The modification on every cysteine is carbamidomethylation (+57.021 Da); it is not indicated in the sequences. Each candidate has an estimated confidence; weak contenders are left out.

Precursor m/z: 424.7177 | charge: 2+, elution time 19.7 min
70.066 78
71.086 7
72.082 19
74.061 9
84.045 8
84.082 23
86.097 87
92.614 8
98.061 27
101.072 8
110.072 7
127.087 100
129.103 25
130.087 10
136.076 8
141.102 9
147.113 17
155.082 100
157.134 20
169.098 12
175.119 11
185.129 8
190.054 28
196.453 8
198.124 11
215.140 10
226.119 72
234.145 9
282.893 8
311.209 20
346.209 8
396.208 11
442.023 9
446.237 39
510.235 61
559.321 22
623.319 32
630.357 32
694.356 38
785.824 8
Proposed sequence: GPAISM(ox)TR [99%]
PTMs: oxidation on M6
Calculated mass: 847.4222 Da
Mass error: -1.6 ppm
Backbone bonds with an ion: 5 of 7
From protein: Keratin 18a, tandem duplicate 1 (LOC115585319, A0A671U6B7)
Position in protein: 16-23
Protein's organism: Sparus aurata
Observed mass: 847.421 Da
Order not fixed by the main ion series: S5-T7
Fragment assignments:
70.066 78 imm(P)
71.086 7 unassigned
72.082 19 unassigned
74.061 9 imm(T)
84.045 8 unassigned
84.082 23 unassigned
86.097 87 imm(L/I)
92.614 8 unassigned
98.061 27 unassigned
101.072 8 unassigned
110.072 7 unassigned
127.087 100 a2
129.103 25 unassigned
130.087 10 unassigned
136.076 8 unassigned
141.102 9 internal PA-CO
147.113 17 unassigned
155.082 100 b2
157.134 20 internal AI-CO
169.098 12 internal PA
175.119 11 y1
185.129 8 internal AI
190.054 28 unassigned
196.453 8 unassigned
198.124 11 a3
215.140 10 unassigned
226.119 72 b3
234.145 9 unassigned
282.893 8 unassigned
311.209 20 unassigned
346.209 8 unassigned
396.208 11 y7²⁺
442.023 9 unassigned
446.237 39 y4-CH4SO
510.235 61 y4
559.321 22 y5-CH4SO
623.319 32 y5
630.357 32 y6-CH4SO
694.356 38 y6
785.824 8 unassigned

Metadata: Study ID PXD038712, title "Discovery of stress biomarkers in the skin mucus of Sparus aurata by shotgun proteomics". Sample from Sparus aurata. Sample conditions: material: skin mucus; treatment: hypoxia. The protease used was trypsin. These spectra were measured on Q Exactive.